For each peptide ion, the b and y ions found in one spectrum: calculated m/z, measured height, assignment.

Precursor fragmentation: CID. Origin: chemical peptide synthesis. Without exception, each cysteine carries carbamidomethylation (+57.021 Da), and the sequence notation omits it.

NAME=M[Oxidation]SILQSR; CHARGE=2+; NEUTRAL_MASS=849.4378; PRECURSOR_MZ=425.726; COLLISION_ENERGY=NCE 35
175.119/115[y1+]  235.075/307[b2+]  262.151/307[y2+]  348.159/653[b3+]  390.210/423[y3+]  461.243/115[b4+]  503.294/999[y4+]  589.301/461[b5+]
616.378/384[y5+]  703.410/115[y6+]
END

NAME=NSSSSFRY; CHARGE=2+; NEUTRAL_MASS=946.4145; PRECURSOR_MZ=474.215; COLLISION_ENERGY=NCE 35
182.081/320[y1+]  202.082/609[b2+]  286.645/20[y4++]  289.114/110[b3+]  330.161/30[y5++]  338.182/160[y2+]  373.677/30[y6++]  376.146/90[b4+]
383.678/330[b7++]  417.193/180[y7++]  463.178/70[b5+]  485.251/280[y3+]  572.283/410[y4+]  610.247/40[b6+]  659.315/829[y5+]  746.347/999[y6+]
766.348/280[b7+]  833.379/40[y7+]
END

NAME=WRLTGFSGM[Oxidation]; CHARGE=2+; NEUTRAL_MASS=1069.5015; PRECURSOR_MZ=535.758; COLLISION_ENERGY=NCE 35
166.053/260[y1+]  223.075/290[y2+]  279.163/20[b4++]  310.107/529[y3+]  343.188/210[b2+]  424.724/10[b7++]  453.235/50[b8++]  456.272/160[b3+]
457.175/140[y4+]  514.197/360[y5+]  557.319/410[b4+]  614.341/140[b5+]  615.244/200[y6+]  728.328/260[y7+]  761.409/999[b6+]  848.441/430[b7+]
884.429/30[y8+]  905.463/460[b8+]
END

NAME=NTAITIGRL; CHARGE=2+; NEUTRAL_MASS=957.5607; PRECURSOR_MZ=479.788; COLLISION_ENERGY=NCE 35
216.098/390[b2+]  287.135/280[b3+]  288.203/120[y2+]  345.224/300[y3+]  372.242/50[y7++]  400.219/559[b4+]  414.240/999[b8++]  422.766/130[y8++]
458.309/250[y4+]  501.267/100[b5+]  559.356/789[y5+]  614.351/120[b6+]  671.372/40[b7+]  672.440/509[y6+]  743.477/410[y7+]  827.473/170[b8+]
844.525/10[y8+]
END

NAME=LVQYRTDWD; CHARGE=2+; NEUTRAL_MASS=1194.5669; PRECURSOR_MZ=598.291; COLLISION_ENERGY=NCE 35
213.160/130[b2+]  320.124/160[y2+]  341.218/170[b3+]  435.151/50[y3+]  438.732/40[b7++]  492.215/659[y7++]  504.282/90[b4+]  531.772/999[b8++]
536.199/140[y4+]  541.749/170[y8++]  660.383/230[b5+]  692.300/180[y5+]  761.430/100[b6+]  855.363/460[y6+]  876.457/370[b7+]  983.422/729[y7+]
1062.537/40[b8+]  1082.490/40[y8+]
END

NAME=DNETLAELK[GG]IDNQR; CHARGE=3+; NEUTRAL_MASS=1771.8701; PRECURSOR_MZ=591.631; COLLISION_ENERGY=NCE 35
175.119/90[y1+]  230.077/130[b2+]  266.627/10[y4++]  303.178/30[y2+]  323.169/50[y5++]  359.120/110[b3+]  417.220/130[y3+]  444.238/330[y6++]
460.167/310[b4+]  500.780/320[y7++]  532.247/280[y4+]  564.780/250[b9++]  573.251/769[b5+]  600.820/350[y9++]  621.322/50[b10++]  644.289/40[b6+]
645.331/360[y5+]  657.362/999[y10++]  678.836/60[b11++]  707.886/979[y11++]  735.857/30[b12++]  772.407/849[y12++]  773.331/410[b7+]  799.886/120[b13++]
829.429/10[y13++]  886.415/60[b8+]  887.469/50[y6+]  1128.553/10[b9+]
END

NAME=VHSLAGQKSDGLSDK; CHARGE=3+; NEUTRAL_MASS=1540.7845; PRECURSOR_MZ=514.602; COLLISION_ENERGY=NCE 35
237.135/190[b2+]  262.140/10[y2+]  324.167/30[b3+]  349.172/20[y3+]  361.172/10[y7++]  425.219/20[y8++]  437.251/10[b4+]  454.751/20[b9++]
508.288/529[b5+]  519.277/40[y5+]  553.278/60[y11++]  609.820/70[y12++]  634.304/40[y6+]  653.336/999[y13++]  693.368/40[b7+]  698.347/60[b14++]
721.336/120[y7+]  849.431/20[y8+]
END